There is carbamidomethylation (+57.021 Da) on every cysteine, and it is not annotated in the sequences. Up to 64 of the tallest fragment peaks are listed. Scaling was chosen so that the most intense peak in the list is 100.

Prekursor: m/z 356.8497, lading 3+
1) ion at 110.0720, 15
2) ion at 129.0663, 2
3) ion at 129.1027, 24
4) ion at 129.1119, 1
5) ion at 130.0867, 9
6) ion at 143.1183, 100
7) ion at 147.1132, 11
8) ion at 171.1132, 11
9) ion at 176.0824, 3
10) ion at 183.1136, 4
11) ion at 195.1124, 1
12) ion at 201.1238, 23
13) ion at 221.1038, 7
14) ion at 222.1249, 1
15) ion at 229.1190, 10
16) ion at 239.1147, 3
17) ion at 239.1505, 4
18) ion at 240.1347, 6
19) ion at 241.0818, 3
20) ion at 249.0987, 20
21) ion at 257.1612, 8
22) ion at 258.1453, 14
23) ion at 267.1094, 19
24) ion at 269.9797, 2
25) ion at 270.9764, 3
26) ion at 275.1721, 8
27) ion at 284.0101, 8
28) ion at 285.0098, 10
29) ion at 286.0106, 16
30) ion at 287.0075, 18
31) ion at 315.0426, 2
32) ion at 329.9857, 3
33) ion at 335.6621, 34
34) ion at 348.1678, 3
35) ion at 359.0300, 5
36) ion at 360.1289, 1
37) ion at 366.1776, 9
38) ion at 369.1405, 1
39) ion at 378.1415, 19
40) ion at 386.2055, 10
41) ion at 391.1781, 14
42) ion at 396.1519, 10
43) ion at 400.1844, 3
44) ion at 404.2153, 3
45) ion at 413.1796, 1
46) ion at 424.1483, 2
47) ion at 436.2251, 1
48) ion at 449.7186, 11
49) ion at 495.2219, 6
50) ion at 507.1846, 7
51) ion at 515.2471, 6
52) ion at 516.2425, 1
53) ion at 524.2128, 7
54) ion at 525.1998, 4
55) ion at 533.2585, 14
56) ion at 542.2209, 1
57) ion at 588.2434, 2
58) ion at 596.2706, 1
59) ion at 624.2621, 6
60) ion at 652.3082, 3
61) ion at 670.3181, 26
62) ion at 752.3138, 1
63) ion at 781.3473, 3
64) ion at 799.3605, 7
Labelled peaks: 147.1132 y1, 275.1721 y2, 404.2153 y3, 533.2585 y4, 670.3181 y5, 335.6621 y5(2+), 799.3605 y6, 400.1844 y6(2+), 449.7186 y7(2+), 171.1132 b2, 129.1027 y1-H2O, 130.0867 y1-NH3, 257.1612 y2-H2O, 258.1453 y2-NH3, 386.2055 y3-H2O, 515.2471 y4-H2O, 652.3082 y5-H2O, 781.3473 y6-H2O, 391.1781 y6-H2O(2+), 143.1183 a2, 201.1238 int. VE-CO, 229.1190 int. VE, 239.1147 int. EH-CO, 249.0987 int. EH-H2O, 267.1094 int. EH, 348.1678 int. VEH-H2O, 366.1776 int. VEH, 378.1415 int. EHE-H2O, 396.1519 int. EHE, 495.2219 int. VEHE, 524.2128 int. HEEQ, 525.1998 int. EHEE, 110.0720 imm(H)
Ranked matches:
#1 GIVEHEEQK | almost certain
Mods: none
Molecular formula: C45H73N13O17
Monoisotopic mass: 1067.5247 Da
Mass error: +2.4 ppm
Share of listed intensity explained: 79%
Protein's organism: Homo sapiens
Residues the ladder does not order: G1-I2

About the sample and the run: Organism(s): Homo sapiens. Proteolysis: trypsin. Ions fragmented via HCD.